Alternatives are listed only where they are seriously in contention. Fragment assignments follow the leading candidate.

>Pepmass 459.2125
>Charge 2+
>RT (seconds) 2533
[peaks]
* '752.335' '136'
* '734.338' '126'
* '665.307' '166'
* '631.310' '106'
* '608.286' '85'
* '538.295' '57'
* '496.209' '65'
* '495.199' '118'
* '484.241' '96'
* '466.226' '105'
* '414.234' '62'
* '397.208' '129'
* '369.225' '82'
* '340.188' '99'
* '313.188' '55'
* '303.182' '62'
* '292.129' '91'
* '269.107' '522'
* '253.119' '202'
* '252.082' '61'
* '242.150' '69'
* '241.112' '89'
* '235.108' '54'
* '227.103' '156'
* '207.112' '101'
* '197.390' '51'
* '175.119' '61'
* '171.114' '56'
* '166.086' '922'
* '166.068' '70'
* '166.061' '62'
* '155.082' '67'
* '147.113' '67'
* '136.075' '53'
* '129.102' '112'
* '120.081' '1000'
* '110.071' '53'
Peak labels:
mz,ion
166.086,y1 +F
253.119,y2 +S
269.107,b2 +MH
495.199,b4 +PE
608.286,b5 +L
665.307,b6 +G
752.335,b7 +S
235.108,y2-18
292.129,y3-18
631.310,y6-18
241.112,a2
171.114,LG internal
227.103,PE internal
340.188,PEL internal
397.208,PELG internal
484.241,PELGS internal
110.071,immonium H
120.081,immonium F
Sequence: MHPELGSF (98%)
Chemical formula: C41H60N10O12S | Mass error: -0.9 ppm | Explained intensity: 75% | Peptide ends: one end was not made by the enzyme | Residues whose order the peaks leave open: M1-H2, P3-E4

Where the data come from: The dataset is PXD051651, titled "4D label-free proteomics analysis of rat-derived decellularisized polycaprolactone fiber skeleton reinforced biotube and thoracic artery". Organism: Rattus norvegicus. Recorded for this sample: material: decellularized polycaprolactone fiber reinforced biotube. enzyme=trypsin. Fragmentation: HCD; instrument: Orbitrap Fusion.